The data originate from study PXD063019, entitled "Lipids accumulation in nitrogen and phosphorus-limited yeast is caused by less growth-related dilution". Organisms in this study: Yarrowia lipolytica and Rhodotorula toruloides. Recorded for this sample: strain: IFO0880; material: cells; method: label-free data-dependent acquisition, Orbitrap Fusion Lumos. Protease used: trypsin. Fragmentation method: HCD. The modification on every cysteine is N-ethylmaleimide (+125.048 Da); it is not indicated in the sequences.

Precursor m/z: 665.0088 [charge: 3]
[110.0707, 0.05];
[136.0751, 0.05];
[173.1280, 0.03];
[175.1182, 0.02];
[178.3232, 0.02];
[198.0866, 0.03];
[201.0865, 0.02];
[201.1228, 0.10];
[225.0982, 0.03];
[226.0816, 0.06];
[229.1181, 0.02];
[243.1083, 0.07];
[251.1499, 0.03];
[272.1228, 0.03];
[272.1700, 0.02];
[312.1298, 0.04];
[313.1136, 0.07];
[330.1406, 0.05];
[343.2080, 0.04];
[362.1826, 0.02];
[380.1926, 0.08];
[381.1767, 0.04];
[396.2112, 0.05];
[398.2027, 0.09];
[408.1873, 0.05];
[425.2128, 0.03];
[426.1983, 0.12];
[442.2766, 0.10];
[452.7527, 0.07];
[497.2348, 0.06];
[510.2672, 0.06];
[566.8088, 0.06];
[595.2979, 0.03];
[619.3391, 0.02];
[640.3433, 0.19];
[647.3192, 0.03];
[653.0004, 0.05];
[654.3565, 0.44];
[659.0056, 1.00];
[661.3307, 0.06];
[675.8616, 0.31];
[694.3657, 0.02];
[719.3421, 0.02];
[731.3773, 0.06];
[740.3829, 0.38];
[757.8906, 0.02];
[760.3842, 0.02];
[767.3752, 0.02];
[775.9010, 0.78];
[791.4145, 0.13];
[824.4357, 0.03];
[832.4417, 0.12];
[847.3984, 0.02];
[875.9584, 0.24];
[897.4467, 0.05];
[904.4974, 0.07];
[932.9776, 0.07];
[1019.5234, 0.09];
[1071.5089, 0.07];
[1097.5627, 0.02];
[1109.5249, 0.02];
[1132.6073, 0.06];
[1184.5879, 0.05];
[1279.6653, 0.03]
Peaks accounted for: 175.1182 [y1]; 272.1700 [y2]; 343.2080 [y3]; 442.2766 [y4]; 654.3565 [y6]; 791.4145 [y7]; 396.2112 [y7^2+]; 904.4974 [y8]; 452.7527 [y8^2+]; 1019.5234 [y9]; 510.2672 [y9^2+]; 1132.6073 [y10]; 566.8088 [y10^2+]; 640.3433 [y11^2+]; 675.8616 [y12^2+]; 740.3829 [y13^2+]; 775.9010 [y14^2+]; 832.4417 [y15^2+]; 875.9584 [y16^2+]; 932.9776 [y17^2+]; 243.1083 [b2]; 330.1406 [b3]; 731.3773 [y13-H2O^2+]; 225.0982 [b2-H2O]; 226.0816 [b2-NH3]; 312.1298 [b3-H2O]; 313.1136 [b3-NH3]; 425.2128 [b4-H2O]; 426.1983 [b4-NH3]; 497.2348 [b5-NH3]; 1071.5089 [b10-H2O]; 1184.5879 [b11-H2O]; 661.3307 [b12-H2O^2+]; 767.3752 [b14-H2O^2+]; 659.0056 [precursor-H2O^3+]; 173.1280 [internal-SI-CO]; 201.0865 [internal-AE]; 201.1228 [internal-SI]; 229.1181 [internal-LD]; 251.1499 [internal-LH]; 272.1228 [internal-AEA]; 110.0707 [imm H]
Ranking:
* QNSIAEAFLDLHPDVAPR | 99%
Modified residues: none
Chemical formula: C88H137N25O28
Theoretical neutral mass: 1992.0065 Da
Error: -1.0 ppm
Explained intensity: 87%
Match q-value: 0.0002
Order not fixed by the main ion series: P13-D14